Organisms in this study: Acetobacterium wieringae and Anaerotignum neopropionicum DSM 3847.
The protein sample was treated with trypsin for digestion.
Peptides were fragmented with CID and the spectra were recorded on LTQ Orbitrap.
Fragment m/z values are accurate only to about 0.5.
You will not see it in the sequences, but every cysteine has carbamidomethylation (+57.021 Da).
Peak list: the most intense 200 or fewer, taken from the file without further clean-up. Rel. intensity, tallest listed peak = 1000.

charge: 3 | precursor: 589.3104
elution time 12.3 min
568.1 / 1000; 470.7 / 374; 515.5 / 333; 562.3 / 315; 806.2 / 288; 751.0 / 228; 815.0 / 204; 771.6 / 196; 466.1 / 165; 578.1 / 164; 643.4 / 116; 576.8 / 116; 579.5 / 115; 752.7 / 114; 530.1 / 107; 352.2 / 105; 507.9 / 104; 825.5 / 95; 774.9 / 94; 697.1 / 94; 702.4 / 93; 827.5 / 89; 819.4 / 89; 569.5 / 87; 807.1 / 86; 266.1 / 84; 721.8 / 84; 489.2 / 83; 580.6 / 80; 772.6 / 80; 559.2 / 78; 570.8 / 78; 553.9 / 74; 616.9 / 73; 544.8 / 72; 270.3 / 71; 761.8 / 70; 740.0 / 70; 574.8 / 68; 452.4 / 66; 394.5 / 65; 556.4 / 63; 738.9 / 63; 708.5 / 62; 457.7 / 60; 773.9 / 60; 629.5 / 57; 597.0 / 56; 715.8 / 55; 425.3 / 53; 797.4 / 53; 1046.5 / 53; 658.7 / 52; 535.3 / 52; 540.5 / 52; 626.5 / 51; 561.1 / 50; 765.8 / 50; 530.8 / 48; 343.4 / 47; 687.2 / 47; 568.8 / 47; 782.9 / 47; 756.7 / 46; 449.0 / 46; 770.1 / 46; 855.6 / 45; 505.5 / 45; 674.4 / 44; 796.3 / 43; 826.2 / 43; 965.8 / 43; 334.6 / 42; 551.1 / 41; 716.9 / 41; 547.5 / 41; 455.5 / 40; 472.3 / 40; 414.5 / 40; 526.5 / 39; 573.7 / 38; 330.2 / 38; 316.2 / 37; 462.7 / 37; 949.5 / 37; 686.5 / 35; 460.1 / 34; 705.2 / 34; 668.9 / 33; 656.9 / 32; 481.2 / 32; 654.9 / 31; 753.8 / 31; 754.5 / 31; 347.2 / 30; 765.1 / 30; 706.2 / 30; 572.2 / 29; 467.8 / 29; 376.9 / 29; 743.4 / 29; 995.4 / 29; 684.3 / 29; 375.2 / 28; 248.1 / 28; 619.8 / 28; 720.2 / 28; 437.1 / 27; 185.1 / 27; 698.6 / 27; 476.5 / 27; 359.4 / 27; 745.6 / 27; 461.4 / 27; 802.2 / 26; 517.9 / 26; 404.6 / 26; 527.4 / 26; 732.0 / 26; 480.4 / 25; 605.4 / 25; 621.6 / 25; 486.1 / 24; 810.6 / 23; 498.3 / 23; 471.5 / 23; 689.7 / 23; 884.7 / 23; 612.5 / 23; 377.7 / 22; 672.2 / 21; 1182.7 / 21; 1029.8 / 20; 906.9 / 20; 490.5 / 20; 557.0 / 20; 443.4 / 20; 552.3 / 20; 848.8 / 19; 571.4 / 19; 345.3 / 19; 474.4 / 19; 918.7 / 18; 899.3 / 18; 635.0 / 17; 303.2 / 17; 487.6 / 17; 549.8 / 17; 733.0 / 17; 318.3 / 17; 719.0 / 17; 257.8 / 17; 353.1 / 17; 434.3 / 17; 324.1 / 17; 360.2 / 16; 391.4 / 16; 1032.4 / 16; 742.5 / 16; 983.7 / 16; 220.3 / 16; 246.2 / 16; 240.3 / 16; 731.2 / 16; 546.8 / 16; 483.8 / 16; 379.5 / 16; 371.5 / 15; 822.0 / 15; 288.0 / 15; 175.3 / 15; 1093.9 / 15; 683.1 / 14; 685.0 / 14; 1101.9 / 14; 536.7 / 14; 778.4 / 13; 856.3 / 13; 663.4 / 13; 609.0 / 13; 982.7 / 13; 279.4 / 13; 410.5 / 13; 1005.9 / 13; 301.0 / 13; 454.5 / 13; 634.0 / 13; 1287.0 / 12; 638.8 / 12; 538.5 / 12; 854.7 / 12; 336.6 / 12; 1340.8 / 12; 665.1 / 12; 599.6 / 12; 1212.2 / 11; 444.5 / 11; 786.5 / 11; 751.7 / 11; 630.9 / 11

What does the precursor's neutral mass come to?
With 1.00728 as the proton mass, (m/z − 1.00728) × 3 = 1764.909 Da.

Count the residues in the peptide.
It contains 15 residues.

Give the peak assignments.
mz,ion
515.5,y5
643.4,y6
771.6,y7
751.0,y13²⁺
815.0,y14²⁺
266.1,b2
394.5,b3
562.3,b9²⁺
806.2,y14-H2O²⁺
702.4,b6-H2O
772.6,y7+i

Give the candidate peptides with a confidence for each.
HQKPTQQM(+15.99)QQGGIIR, probability 99%